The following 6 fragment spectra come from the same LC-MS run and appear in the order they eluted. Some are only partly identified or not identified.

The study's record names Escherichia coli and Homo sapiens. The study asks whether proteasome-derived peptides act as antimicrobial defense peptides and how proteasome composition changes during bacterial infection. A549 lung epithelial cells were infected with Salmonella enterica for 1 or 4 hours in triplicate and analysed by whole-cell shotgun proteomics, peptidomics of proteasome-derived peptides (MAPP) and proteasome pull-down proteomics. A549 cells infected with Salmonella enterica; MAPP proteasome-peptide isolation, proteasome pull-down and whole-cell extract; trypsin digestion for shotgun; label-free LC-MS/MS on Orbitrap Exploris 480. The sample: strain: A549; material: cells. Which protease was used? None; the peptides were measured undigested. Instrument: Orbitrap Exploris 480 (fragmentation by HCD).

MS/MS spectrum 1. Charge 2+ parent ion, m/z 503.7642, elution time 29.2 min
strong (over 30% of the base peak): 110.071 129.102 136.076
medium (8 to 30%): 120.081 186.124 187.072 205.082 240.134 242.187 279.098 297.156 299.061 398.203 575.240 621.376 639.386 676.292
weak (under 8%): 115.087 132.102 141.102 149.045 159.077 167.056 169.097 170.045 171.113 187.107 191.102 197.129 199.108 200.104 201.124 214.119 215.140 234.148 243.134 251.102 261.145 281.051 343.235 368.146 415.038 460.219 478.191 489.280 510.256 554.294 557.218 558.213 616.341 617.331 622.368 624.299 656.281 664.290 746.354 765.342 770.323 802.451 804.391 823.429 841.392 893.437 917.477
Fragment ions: y2 +DA = 205.082, y3 +Y = 368.146, y6 +PAQ = 664.290, y7 +T = 765.342, y8 +K = 893.437, b2 +LK = 242.187, b3 +T = 343.235, b6 +PAQ = 639.386, b7 +Y = 802.451, b8 +D = 917.477, y2-H2O = 187.072, y4-H2O = 478.191, b6-H2O = 621.376, internal PAQ = 297.156, internal TPAQ = 398.203, internal PAQY = 460.219, imm. Y = 136.076
Possible peptides:
1. LKTPAQYDA, probability 99%

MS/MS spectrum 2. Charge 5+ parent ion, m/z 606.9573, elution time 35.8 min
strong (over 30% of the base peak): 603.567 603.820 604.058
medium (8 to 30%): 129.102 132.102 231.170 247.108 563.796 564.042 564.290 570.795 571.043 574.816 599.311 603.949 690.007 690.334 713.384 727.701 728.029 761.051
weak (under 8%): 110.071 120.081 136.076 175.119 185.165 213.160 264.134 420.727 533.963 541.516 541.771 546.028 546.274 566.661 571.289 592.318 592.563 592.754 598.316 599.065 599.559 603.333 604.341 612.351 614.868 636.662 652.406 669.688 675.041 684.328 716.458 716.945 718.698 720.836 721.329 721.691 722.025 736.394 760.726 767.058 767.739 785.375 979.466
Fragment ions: y1 +R = 175.119, y10(2+) = 652.406, y11(2+) +K = 716.458, b7(2+) = 420.727, b12(2+) = 736.394, b13(3+) +K = 533.963, imm. F = 120.081, imm. Y = 136.076
Possible peptides:
1. PRRAPFDLFENKKKKNNIKLYVRR, probability 60%

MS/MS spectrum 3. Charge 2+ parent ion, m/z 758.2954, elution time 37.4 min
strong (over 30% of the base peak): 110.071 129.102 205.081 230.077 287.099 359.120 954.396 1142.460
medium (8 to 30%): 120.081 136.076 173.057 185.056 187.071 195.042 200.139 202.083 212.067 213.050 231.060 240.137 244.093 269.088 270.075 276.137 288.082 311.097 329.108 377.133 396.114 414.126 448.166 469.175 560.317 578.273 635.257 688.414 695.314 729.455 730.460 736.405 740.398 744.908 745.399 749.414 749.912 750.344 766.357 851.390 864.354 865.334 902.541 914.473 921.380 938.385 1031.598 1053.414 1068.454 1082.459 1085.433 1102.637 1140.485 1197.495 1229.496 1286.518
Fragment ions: y2 +DA = 205.081, y4 +GD = 377.133, y5 +A = 448.166, y9 = 851.390, y10 +C = 954.396, y11 +M = 1085.433, y12 +G = 1142.460, y13 +S = 1229.496, y14 +G = 1286.518, b2 +DN = 230.077, b3 +G = 287.099, y2-H2O = 187.071, y4-H2O = 359.120, y14-NH3(2+) = 635.257, b2-H2O = 212.067, b2-NH3 = 213.050, b3-H2O = 269.088, b3-NH3 = 270.075, b5-NH3 = 414.126, a2 = 202.083, internal GD = 173.057, internal KA = 200.139, internal DD = 231.060, internal AGD = 244.093, internal AGF = 276.137, internal GDD = 288.082, imm. F = 120.081
Possible peptides:
1. DNGSGMCKAGFAGDDA, probability 99%

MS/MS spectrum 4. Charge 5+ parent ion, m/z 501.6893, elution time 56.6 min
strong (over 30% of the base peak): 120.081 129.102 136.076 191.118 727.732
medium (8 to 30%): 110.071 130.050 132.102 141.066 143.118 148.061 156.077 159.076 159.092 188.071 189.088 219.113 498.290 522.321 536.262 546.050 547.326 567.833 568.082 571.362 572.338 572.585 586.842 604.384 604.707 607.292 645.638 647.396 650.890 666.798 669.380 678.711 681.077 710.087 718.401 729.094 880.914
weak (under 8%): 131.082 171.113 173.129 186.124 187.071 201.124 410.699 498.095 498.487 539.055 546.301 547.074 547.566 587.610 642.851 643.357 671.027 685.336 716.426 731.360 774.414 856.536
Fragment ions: y10(2+) = 522.321, y11(2+) +E = 586.842, y12(2+) +K = 650.890, y16(2+) = 856.536, y16(3+) = 571.362, y17(3+) +V = 604.384, y18(3+) +E = 647.396, y19(3+) +T = 681.077, y20(3+) +S = 710.087, y21(3+) +G = 729.094, b2 +AF = 219.113, a2 = 191.118, prec-H2O(5+) = 498.095, prec-NH3(5+) = 498.290, imm. F = 120.081, prec-NH3(5+)+i = 498.487
Possible peptides:
1. AFTGSTEVGKLIKEAAGKSNLKRV, probability 90%

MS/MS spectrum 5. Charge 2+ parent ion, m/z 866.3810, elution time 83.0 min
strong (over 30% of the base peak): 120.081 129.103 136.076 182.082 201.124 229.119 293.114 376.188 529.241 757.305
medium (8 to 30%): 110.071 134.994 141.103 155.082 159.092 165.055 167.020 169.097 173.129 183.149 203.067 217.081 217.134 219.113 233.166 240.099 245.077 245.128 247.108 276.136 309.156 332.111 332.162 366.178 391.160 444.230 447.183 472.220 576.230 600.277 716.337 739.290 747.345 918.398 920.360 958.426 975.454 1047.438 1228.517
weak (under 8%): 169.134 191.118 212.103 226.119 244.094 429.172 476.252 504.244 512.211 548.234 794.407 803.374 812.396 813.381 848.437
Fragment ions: y1 +Y = 182.082, y6 = 757.305, y7 +Y = 920.360, y10 +PPN = 1228.517, b2 +DI = 229.119, b3 +F = 376.188, b5 +AG = 504.244, b8 +PPN = 812.396, b9 +Y = 975.454, y2-H2O = 293.114, y6-H2O = 739.290, b9-NH3 = 958.426, a2 = 201.124, a5 = 476.252, internal GP = 155.082, internal FA-CO = 191.118, internal SD = 203.067, internal PN = 212.103, internal DE-CO = 217.081, internal PF-CO = 217.134, internal FA = 219.113, internal AGP = 226.119, internal DE = 245.077, internal PF = 245.128, internal FAG = 276.136, internal PPN = 309.156, internal SDE = 332.111, internal PFS = 332.162, internal GPPN = 366.178, internal PPNY = 472.220, internal PFSDE = 576.230, internal PPNYPF = 716.337, imm. F = 120.081, imm. Y = 136.076
Possible peptides:
1. DIFAGPPNYPFSDEY, probability 90%

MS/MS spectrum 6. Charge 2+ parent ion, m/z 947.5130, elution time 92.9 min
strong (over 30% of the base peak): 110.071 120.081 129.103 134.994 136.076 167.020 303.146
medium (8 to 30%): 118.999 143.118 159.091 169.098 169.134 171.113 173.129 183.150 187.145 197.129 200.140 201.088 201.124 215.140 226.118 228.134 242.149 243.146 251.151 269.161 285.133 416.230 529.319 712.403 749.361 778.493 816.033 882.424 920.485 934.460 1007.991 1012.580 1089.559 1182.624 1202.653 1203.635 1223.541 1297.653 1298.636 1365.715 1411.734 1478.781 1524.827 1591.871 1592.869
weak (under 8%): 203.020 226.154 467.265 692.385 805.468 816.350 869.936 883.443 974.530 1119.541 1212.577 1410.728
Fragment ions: y2 +HF = 303.146, y3 +I = 416.230, y4 +L = 529.319, y5 +Y = 692.385, y6 +L = 805.468, y7 +D = 920.485, y9 +YV = 1182.624, y10 +D = 1297.653, y11 +L = 1410.728, b2 +KN = 243.146, b6 = 712.403, b8 +YV = 974.530, b9 +D = 1089.559, b10 +L = 1202.653, b11 +Y = 1365.715, b12 +L = 1478.781, b13 +I = 1591.871, y2-H2O = 285.133, b2-NH3 = 226.118, b4-NH3 = 467.265, internal NL-CO = 200.140, internal NL = 228.134, internal LQ = 242.149, internal IH = 251.151, imm. H = 110.071, imm. F = 120.081, imm. Y = 136.076, y11+i = 1411.734, b13+i = 1592.869
Possible peptides:
1. KNLQLDYVDLYLIHF, probability 99%